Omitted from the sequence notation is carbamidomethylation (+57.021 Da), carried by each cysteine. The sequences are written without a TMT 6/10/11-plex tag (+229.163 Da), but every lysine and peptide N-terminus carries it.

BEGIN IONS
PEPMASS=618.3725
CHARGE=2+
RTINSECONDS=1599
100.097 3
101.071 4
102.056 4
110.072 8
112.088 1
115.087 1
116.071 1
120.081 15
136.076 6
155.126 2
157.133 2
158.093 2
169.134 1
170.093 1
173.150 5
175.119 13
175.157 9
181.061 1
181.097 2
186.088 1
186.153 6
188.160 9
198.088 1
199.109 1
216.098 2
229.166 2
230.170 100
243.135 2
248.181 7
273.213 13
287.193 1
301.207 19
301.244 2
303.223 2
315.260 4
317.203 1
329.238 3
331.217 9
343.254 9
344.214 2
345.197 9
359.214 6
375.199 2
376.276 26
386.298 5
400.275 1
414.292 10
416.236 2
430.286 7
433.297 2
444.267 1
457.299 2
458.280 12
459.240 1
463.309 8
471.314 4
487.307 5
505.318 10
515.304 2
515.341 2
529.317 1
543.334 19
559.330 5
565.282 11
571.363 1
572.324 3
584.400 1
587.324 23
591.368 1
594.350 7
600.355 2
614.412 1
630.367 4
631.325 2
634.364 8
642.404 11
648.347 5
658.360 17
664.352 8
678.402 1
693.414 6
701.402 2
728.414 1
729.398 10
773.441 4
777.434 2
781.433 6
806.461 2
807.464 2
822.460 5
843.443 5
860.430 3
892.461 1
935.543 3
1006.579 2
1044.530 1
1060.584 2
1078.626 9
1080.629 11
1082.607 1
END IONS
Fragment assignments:
376.276 → y1
463.309 → y2
594.350 → y3
693.414 → y4
822.460 → y5
935.543 → y6
301.207 → b1
414.292 → b2
543.334 → b3
642.404 → b4
773.441 → b5
273.213 → a1
386.298 → a2
515.341 → a3
614.412 → a4
102.056 → E immonium
230.170 → cleaved tag
Assignment: AIEVMSK - 99%
Modifications: only the fixed ones
Theoretical neutral mass: 1234.7361 Da
Intensity explained: 40%
Backbone bonds with an ion: 6 of 6
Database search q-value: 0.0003
Protein match: Myelin expression factor 2 (myef2, Q32PS6)
Organism: Danio rerio
Likely also present: DLEAANTQFEEK, charge 3, m/z 618.32; its peaks: b2 458.280, y2 505.318, b3 587.324, y3 634.364, b4 658.360, b5 729.398, y4 781.433, b6 843.443

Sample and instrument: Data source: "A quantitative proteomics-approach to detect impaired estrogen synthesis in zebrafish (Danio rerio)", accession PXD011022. organism=Danio rerio. Peptides were produced with trypsin as the protease. The mass spectrometer used for acquisition was Q Exactive.